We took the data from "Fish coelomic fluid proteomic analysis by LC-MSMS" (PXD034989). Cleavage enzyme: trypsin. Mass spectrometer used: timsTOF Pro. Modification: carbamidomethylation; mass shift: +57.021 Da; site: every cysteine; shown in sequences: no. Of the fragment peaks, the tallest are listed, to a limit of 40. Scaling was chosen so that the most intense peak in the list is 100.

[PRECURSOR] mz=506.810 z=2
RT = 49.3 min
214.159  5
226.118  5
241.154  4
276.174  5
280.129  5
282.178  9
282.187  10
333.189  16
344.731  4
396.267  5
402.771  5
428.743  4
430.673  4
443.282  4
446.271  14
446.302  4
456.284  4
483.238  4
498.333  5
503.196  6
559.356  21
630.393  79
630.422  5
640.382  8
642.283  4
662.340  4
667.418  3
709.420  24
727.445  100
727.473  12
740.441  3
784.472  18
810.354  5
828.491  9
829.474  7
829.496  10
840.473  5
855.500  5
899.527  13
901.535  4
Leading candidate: LATPALLGTR (0.99)
Calculated mass: 1011.6077 Da
Bond coverage: 7 of 9
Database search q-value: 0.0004
Interpreted peaks: 333.189 y3+; 446.271 y4+; 559.356 y5+; 630.393 y6+; 727.445 y7+; 828.491 y8+; 899.527 y9+